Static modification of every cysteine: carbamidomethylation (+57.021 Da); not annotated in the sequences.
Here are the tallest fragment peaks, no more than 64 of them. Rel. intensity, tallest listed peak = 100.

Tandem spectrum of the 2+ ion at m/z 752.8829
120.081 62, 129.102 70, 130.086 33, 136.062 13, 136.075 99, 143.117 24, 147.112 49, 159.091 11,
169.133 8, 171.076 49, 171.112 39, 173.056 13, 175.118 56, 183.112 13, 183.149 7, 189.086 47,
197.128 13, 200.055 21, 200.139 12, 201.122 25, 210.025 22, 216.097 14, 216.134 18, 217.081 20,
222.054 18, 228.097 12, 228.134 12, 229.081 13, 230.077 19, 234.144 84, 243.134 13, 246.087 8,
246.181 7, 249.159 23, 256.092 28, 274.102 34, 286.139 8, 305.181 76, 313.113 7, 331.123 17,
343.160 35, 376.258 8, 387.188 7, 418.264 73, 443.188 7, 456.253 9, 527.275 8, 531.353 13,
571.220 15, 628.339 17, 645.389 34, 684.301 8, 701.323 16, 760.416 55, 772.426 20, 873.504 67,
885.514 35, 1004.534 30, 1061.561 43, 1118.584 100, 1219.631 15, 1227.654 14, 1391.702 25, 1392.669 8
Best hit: IGN(+0.98)TGGMLDNILASK
Assignment confidence: high, 99%
Other contenders: none in contention
Matched intensity: 61% | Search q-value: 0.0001 | Taxon: Mus musculus
Peak annotations: {"1118.584": "y11", "234.144": "y2", "305.181": "y3", "418.264": "y4", "129.102": "y1-H2O", "873.504": "y8", "760.416": "y7", "147.112": "y1", "189.086": "int. N(+0.98)T-CO", "1061.561": "y10", "171.112": "b2", "343.160": "int. LDN", "274.102": "int. GN(+0.98)T", "645.389": "y6", "130.086": "y1-NH3", "1004.534": "y9", "256.092": "int. GN(+0.98)T-H2O", "143.117": "a2", "217.081": "int. N(+0.98)T", "230.077": "int. DN", "216.134": "y2-H2O", "331.123": "int. GN(+0.98)TG", "1219.631": "y12", "216.097": "int. TGG", "173.056": "int. GN(+0.98)", "531.353": "y5", "200.139": "int. NI-CO", "228.134": "int. NI", "286.139": "b3", "387.188": "b4"}

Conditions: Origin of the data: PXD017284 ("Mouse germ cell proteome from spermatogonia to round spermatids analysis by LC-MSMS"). The sample analysed here came from Mus musculus. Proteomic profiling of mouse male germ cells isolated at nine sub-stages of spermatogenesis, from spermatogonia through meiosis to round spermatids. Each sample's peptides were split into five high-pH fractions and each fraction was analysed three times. Sample conditions: material: male germ cells; fraction: fraction 3. Peptides were generated by digestion with trypsin. Instrument and fragmentation method: Q Exactive HF, HCD.